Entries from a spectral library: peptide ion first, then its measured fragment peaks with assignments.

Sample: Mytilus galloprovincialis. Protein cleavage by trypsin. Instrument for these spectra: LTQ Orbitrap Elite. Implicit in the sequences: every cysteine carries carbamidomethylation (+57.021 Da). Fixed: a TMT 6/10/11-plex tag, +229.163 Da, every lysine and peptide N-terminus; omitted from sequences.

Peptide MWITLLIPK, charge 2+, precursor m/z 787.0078
<peaks>
* {111.79, 10}
* {113.12, 16}
* {118.18, 12}
* {120.08, 17}
* {142.18, 11}
* {185.27, 10}
* {188.16, 15}
* {188.19, 10}
* {205.91, 10}
* {209.58, 10}
* {212.35, 10}
* {218.64, 10}
* {221.18, 9}
* {229.43, 12}
* {230.17, 82} <cleaved tag>
* {232.14, 9}
* {239.18, 10}
* {251.25, 37}
* {253.26, 100}
* {255.25, 60}
* {255.26, 34}
* {257.26, 26}
* {257.27, 22}
* {259.26, 32}
* {259.36, 10}
* {261.27, 57}
* {293.10, 12}
* {308.71, 11}
* {310.21, 10}
* {326.65, 11}
* {328.23, 10}
* {340.80, 11}
* {344.64, 13}
* {361.21, 31} <b1>
* {376.28, 16} <y1>
* {385.39, 14}
* {473.33, 69} <y2>
* {501.33, 21}
* {536.81, 13}
* {547.29, 13} <b2>
* {550.77, 13}
* {576.21, 13}
* {586.41, 17} <y3>
* {615.57, 16}
* {615.96, 14}
* {660.38, 27} <b3>
* {664.39, 37}
* {756.20, 19}
* {761.42, 20} <b4>
* {777.47, 42}
* {861.75, 15}
* {874.51, 29} <b5>
* {913.20, 22}
* {956.88, 16}
* {987.59, 24} <b6>
* {989.63, 16}
* {1037.36, 16}
* {1197.78, 17}
* {1353.89, 24}
* {1370.38, 24}
* {1422.18, 19}
* {1485.22, 20}
* {1515.08, 19}
* {1537.76, 20}
</peaks>
Est. probability: 0.99

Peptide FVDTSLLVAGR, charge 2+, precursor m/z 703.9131
<peaks>
* {110.07, 44}
* {120.08, 22} <Imm-F>
* {158.09, 7} <y1-NH3>
* {173.15, 9}
* {175.12, 13} <y1>
* {176.16, 6}
* {186.15, 6}
* {188.16, 6}
* {215.11, 11} <y2-NH3>
* {230.17, 100} <cleaved tag>
* {248.18, 8}
* {251.25, 57}
* {253.25, 91}
* {255.25, 97}
* {255.26, 94}
* {257.25, 75}
* {259.26, 56}
* {259.27, 47}
* {261.27, 63}
* {286.15, 7} <y3-NH3>
* {315.26, 8}
* {330.27, 6}
* {343.25, 11}
* {349.24, 9} <a1>
* {376.28, 26}
* {377.24, 20} <b1>
* {402.24, 8} <y4>
* {464.31, 8}
* {490.32, 9}
* {492.32, 5}
* {513.33, 7}
* {537.27, 6}
* {568.56, 6}
* {591.33, 8} <b3>
* {614.38, 7}
* {675.41, 11}
* {692.38, 7} <b4>
* {762.40, 7}
* {763.74, 5}
* {779.41, 16} <b5>
* {787.49, 7}
* {816.49, 42} <y8>
* {876.52, 11}
* {878.41, 6}
* {880.90, 6}
* {892.50, 26} <b6>
* {908.40, 6}
* {909.67, 6}
* {917.79, 6}
* {994.87, 6}
* {1014.45, 6}
* {1021.38, 6}
* {1030.58, 8} <y10>
* {1178.64, 15}
* {1243.45, 6}
* {1249.70, 29}
* {1250.68, 33}
* {1252.71, 37}
* {1264.15, 7}
* {1281.79, 7}
* {1290.92, 6}
* {1310.52, 7}
* {1312.80, 7}
* {1406.10, 7}
</peaks>
Est. probability: 0.99

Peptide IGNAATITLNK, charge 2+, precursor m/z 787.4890
<peaks>
* {175.16, 2}
* {187.14, 3}
* {188.16, 12}
* {229.17, 4}
* {230.17, 100} <cleaved tag>
* {243.11, 2} <GNA internal>
* {248.18, 6}
* {253.24, 13}
* {253.25, 15}
* {255.25, 17}
* {257.25, 96}
* {257.27, 60}
* {259.26, 68}
* {259.27, 83}
* {315.26, 16} <a1>
* {330.27, 4}
* {343.25, 14} <b1>
* {351.31, 6}
* {376.28, 10} <y1>
* {393.23, 3}
* {400.27, 9} <b2>
* {413.47, 2}
* {486.32, 4} <a3>
* {490.32, 14} <y2>
* {514.32, 17} <b3>
* {557.36, 13} <a4>
* {585.36, 13} <b4>
* {603.40, 7} <y3>
* {628.39, 5} <a5>
* {656.39, 20} <b5>
* {674.93, 3}
* {689.35, 3}
* {704.45, 13} <y4>
* {713.41, 2}
* {729.44, 6} <a6>
* {739.42, 5} <b6-H2O>
* {757.44, 27} <b6>
* {765.97, 2}
* {817.53, 5} <y5>
* {870.53, 9} <b7>
* {874.55, 2}
* {885.07, 3}
* {911.97, 2}
* {918.57, 4} <y6>
* {937.43, 2}
* {971.56, 6} <b8>
* {988.40, 3}
* {989.61, 3} <y7>
* {991.29, 2}
* {1020.26, 3}
* {1038.62, 2}
* {1084.64, 3} <b9>
* {1113.19, 3}
* {1140.87, 2}
* {1163.31, 2}
* {1199.66, 4}
* {1415.84, 3}
* {1416.82, 11}
* {1436.86, 3}
* {1445.56, 3}
* {1493.63, 3}
* {1497.13, 3}
* {1539.57, 3}
* {1584.22, 3}
</peaks>
Est. probability: 0.99

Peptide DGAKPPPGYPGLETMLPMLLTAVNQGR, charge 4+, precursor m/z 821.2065
<peaks>
* {120.08, 14}
* {136.08, 16} <Imm-Y>
* {149.22, 13}
* {153.10, 27}
* {155.08, 15}
* {173.31, 13}
* {175.12, 14} <y1>
* {201.11, 46}
* {229.10, 35}
* {230.17, 66} <cleaved tag>
* {243.11, 14}
* {248.18, 22}
* {251.25, 33}
* {253.26, 77}
* {255.26, 40}
* {257.26, 39}
* {259.26, 49}
* {261.27, 59}
* {262.85, 13}
* {268.17, 27} <PGL internal>
* {271.30, 14}
* {342.19, 26} <MLP internal>
* {376.28, 13}
* {382.37, 78}
* {397.21, 14} <PGLE internal>
* {474.24, 15} <y4>
* {498.26, 19} <PGLET internal>
* {532.35, 14}
* {573.31, 18} <y5>
* {577.35, 13}
* {589.85, 21} <b8 2+>
* {626.30, 14}
* {644.35, 14} <y6>
* {656.71, 15}
* {671.38, 62} <b9 2+>
* {722.28, 14}
* {723.46, 15}
* {745.40, 74} <y7>
* {785.10, 15}
* {791.47, 22}
* {802.52, 25} <a4>
* {804.21, 15}
* {819.48, 22}
* {830.52, 80} <b4>
* {833.77, 16}
* {858.48, 47} <y8>
* {869.49, 30} <b13 2+>
* {869.98, 17}
* {901.68, 20}
* {909.50, 17}
* {920.76, 16}
* {929.44, 16}
* {931.70, 17}
* {950.81, 17}
* {971.56, 40} <y9>
* {1102.60, 31} <y10>
* {1199.66, 100} <y11>
* {1341.75, 26} <b9>
* {1373.21, 17}
* {1392.39, 19}
* {1434.96, 21}
* {1486.89, 20}
* {1575.81, 21}
* {1730.22, 24}
</peaks>
Est. probability: 0.99

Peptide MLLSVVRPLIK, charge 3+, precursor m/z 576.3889
<peaks>
* {110.07, 6}
* {112.09, 5} <Imm-R-NH3>
* {115.09, 4}
* {173.15, 5}
* {183.15, 9}
* {186.15, 6}
* {188.16, 4}
* {211.15, 8}
* {227.18, 4}
* {230.17, 66} <cleaved tag>
* {239.15, 6}
* {248.18, 5}
* {253.24, 82}
* {253.26, 83}
* {255.25, 100}
* {255.26, 71}
* {257.26, 43}
* {259.26, 39}
* {259.28, 39}
* {261.27, 47}
* {333.22, 14} <a1>
* {361.21, 27} <b1>
* {376.28, 34} <y1>
* {474.30, 30} <b2>
* {489.36, 19} <y2>
* {587.38, 23} <b3>
* {602.45, 10} <y3>
* {656.40, 18} <b4-H2O>
* {674.41, 59} <b4>
* {699.50, 58} <y4>
* {745.48, 8} <a5>
* {755.47, 8} <b5-H2O>
* {773.48, 24} <b5>
* {785.51, 2}
* {786.01, 4}
* {838.58, 13} <y5-NH3>
* {872.55, 6} <b6>
* {889.57, 6}
* {937.64, 7} <y6-NH3>
* {1011.62, 7} <b7-NH3>
* {1140.76, 6}
* {1212.81, 6}
* {1340.84, 7}
* {1410.88, 9}
* {1412.88, 10}
* {1414.89, 13}
* {1416.92, 23}
* {1417.91, 41}
* {1419.89, 9}
* {1569.01, 19}
* {1572.03, 50}
</peaks>
Est. probability: 0.99